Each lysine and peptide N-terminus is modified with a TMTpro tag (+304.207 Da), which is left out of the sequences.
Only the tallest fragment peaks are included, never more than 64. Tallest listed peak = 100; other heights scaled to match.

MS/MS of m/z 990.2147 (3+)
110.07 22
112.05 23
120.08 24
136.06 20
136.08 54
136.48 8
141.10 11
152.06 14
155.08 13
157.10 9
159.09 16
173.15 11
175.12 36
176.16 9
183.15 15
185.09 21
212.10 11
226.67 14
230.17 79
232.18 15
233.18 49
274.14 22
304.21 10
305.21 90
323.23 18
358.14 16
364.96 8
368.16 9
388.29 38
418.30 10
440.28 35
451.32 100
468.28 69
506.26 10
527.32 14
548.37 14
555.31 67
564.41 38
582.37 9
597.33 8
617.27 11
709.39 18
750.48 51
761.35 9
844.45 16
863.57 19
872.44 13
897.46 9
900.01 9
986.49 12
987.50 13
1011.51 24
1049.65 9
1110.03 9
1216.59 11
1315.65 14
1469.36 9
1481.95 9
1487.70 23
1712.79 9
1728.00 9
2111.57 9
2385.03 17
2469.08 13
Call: YSPGYNTEVGDKWIWLK [99%]
Mods: only the fixed ones | Precursor error: -3.1 ppm | Explained intensity: 52% | Cleavages seen: 13 of 16 | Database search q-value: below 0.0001 | Organism: Homo sapiens | Neutral mass: 2967.622 Da
Fragment matches:
110.07 22 ?
112.05 23 ?
120.08 24 ?
136.06 20 ?
136.08 54 imm(Y)
136.48 8 ?
141.10 11 ?
152.06 14 ?
155.08 13 internal PG
157.10 9 internal VG
159.09 16 imm(W)
173.15 11 ?
175.12 36 ?
176.16 9 ?
183.15 15 ?
185.09 21 internal SP
212.10 11 ?
226.67 14 ?
230.17 79 ?
232.18 15 ?
233.18 49 ?
274.14 22 ?
304.21 10 ?
305.21 90 tag ion
323.23 18 ?
358.14 16 ?
364.96 8 ?
368.16 9 ?
388.29 38 ?
418.30 10 ?
440.28 35 a1
451.32 100 y1
468.28 69 b1
506.26 10 ?
527.32 14 a2
548.37 14 ?
555.31 67 b2
564.41 38 y2
582.37 9 ?
597.33 8 ?
617.27 11 ?
709.39 18 b4
750.48 51 y3
761.35 9 ?
844.45 16 a5
863.57 19 y4
872.44 13 b5
897.46 9 ?
900.01 9 ?
986.49 12 b6
987.50 13 b6 13C
1011.51 24 ?
1049.65 9 y5
1110.03 9 ?
1216.59 11 b8
1315.65 14 b9
1469.36 9 ?
1481.95 9 y6
1487.70 23 b11
1712.79 9 ?
1728.00 9 ?
2111.57 9 ?
2385.03 17 ?
2469.08 13 ?

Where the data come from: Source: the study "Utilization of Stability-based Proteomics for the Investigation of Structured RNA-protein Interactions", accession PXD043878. Source species: Homo sapiens. Sample details: strain: LNCaP; material: nuclear lysate. For digestion, trypsin was used. Spectra were acquired by HCD fragmentation; the instrument was Orbitrap Exploris 480.